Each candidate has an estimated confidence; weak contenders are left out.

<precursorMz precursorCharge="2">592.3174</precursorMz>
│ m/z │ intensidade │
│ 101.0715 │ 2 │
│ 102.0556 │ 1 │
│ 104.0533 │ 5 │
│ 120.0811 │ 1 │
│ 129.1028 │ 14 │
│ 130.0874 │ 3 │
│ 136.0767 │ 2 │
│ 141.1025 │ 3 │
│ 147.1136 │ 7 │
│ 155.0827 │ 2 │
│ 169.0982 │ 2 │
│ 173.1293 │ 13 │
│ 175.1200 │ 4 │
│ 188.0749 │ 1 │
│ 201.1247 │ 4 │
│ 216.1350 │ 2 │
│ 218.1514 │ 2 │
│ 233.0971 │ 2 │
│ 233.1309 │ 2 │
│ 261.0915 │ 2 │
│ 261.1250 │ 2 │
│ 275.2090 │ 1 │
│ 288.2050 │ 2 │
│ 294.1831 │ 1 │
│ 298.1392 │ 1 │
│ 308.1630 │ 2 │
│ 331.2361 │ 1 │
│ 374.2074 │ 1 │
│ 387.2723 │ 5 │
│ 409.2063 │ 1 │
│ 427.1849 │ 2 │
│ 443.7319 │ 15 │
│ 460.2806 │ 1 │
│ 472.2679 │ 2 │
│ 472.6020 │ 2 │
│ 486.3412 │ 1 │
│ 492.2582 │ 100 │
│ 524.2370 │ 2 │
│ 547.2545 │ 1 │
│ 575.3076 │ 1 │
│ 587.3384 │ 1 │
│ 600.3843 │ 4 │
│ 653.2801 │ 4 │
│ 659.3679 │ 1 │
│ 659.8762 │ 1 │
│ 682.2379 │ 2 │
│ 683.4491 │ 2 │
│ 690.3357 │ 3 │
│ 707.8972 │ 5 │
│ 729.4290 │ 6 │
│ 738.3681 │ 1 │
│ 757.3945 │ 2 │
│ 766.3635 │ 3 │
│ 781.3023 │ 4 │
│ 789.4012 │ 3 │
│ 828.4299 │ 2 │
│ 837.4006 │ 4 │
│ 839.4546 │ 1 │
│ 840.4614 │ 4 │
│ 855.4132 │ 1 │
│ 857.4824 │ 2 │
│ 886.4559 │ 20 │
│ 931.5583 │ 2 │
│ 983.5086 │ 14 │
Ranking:
#1 SLPPVDDELAK	confident
PTMs: none | Calculated monoisotopic mass: 1182.6132 Da | Cleavages seen: 9 of 10 | Source protein: Trigger factor (tig, A0A4P6HLQ3) | Neutral mass: 1182.620 Da
Peak assignments: 102.0556 (imm E), 129.1028 (y1-H2O), 130.0874 (y1-NH3), 147.1136 (y1), 173.1293 (a2), 201.1247 (b2), 218.1514 (y2), 294.1831 (int. PPV), 331.2361 (y3), 427.1849 (int. PVDD), 443.7319 (y8++), 460.2806 (y4), 492.2582 (y9++), 524.2370 (int. PPVDD), 575.3076 (y5), 653.2801 (int. PPVDDE), 690.3357 (y6), 789.4012 (y7), 886.4559 (y8), 983.5086 (y9)

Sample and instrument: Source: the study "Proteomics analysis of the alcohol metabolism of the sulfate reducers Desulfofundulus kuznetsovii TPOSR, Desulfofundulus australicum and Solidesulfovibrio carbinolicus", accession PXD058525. Experimental condition: material: cells; genotype: wild type; treatment: electron donor: methanol; dose: 20 mM; medium: sulfate basal medium with cobalt and vitamin B12; time: mid-exponential phase. Protease used: trypsin. Note that the data were acquired on Orbitrap Exploris 480 with HCD fragmentation.